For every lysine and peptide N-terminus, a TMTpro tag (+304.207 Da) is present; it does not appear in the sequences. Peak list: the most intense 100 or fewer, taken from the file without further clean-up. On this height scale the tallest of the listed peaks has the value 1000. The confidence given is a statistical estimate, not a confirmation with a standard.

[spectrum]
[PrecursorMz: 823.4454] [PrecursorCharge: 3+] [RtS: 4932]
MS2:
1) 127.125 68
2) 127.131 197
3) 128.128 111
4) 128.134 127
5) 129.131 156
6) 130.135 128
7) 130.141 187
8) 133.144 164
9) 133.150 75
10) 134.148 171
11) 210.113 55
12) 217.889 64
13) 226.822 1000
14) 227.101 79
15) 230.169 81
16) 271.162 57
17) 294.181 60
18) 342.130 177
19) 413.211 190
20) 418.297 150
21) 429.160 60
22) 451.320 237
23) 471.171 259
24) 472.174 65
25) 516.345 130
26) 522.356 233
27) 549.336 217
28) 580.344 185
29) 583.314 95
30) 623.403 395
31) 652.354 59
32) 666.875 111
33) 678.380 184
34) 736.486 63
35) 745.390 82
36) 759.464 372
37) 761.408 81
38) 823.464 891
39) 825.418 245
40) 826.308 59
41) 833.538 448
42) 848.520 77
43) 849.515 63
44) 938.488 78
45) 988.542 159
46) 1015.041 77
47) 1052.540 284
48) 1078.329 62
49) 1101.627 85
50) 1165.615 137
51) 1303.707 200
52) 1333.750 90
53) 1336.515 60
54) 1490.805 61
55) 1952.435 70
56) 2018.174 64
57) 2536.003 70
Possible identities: {"IMEM(+15.99)LNIPEDEPITAK": "99%"}
Backbone bonds with an ion: 11 of 15
Protein's organism: Bdellovibrio bacteriovorus
Precursor neutral mass: 2467.314 Da
Residues whose order the peaks leave open: L5-N6, P8-E11
Interpreted peaks:
833.538 → y(5)
623.403 → y(3)
1052.540 → b(6)
471.171 → internal PEDE
825.418 → b(4)
451.320 → y(1)
522.356 → y(2)
549.336 → b(2)
1303.707 → y(9)
127.131 → tag reporter
130.141 → tag reporter
678.380 → b(3)
342.130 → internal PED
134.148 → tag reporter
133.144 → tag reporter
988.542 → b(6)-CH4SO
129.131 → tag reporter
418.297 → b(1)
1165.615 → b(7)
130.135 → tag reporter
128.134 → tag reporter
128.128 → tag reporter
1101.627 → b(7)-CH4SO
227.101 → internal PE
133.150 → tag reporter
127.125 → tag reporter
472.174 → internal PEDE isotope
736.486 → y(4)
652.354 → y(9)(2+)

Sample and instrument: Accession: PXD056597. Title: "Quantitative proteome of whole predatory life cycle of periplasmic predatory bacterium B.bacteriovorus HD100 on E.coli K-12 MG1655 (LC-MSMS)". Material from Bdellovibrio bacteriovorus HD100 was analysed. The sample: strain: HD100 and K-12 MG1655; material: cell pellet; genotype: wild type; medium: Ca/HEPES buffer. Peptides were produced with trypsin as the protease. Spectrometer: Orbitrap Fusion Lumos.